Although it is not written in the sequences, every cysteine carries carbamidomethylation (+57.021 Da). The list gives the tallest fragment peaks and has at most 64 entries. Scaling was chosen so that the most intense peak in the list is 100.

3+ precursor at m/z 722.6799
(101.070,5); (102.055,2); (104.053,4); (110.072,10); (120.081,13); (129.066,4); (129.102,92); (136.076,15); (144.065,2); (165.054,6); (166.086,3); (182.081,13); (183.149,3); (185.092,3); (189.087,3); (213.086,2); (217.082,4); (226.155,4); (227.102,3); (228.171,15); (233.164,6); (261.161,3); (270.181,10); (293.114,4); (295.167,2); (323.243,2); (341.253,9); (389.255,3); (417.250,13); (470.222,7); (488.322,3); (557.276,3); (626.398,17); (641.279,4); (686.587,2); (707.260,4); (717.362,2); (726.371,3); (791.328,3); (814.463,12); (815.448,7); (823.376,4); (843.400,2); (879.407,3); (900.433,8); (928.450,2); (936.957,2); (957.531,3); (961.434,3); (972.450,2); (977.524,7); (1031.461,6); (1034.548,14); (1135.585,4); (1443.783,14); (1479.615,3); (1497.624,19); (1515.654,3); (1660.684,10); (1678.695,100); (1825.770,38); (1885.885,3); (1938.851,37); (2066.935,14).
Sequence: VKLFPSGLDQKDMHGDSEY (secure, 99%)
PTMs: none
Molecular formula: C95H144N24O32S
Intensity explained: 53%
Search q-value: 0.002
From protein: Calreticulin (Calr, P14211)
Protein positions: 110-128
Taxon: Mus musculus
Neutral mass: 2165.018 Da
Order taken from the database: S6-D9, Q10-M13, H14-S17
Identified fragments:
immonium Q	101.07
immonium E	102.06
immonium M	104.05
immonium H	110.07
immonium F	120.08
immonium Y	136.08
y1	182.08
internal PS	185.09
internal SE-CO	189.09
internal SE	217.08
b2	228.17
internal LF-CO	233.16
internal LF	261.16
y2-H2O	293.11
b3-H2O	323.24
b3	341.25
internal KLF	389.26
internal PSGLD	470.22
b4	488.32
y6	707.26
y14 2+	791.33
b17 2+	928.45
b9	957.53
y15-H2O	1660.68
y15	1678.70
y16	1825.77
y17	1938.85
y18	2066.94

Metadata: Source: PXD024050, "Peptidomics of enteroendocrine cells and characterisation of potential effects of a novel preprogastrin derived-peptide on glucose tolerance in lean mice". Sample organism: Mus musculus. The peptides went into the measurement without being digested by a protease. The mass spectrometer was Q Exactive.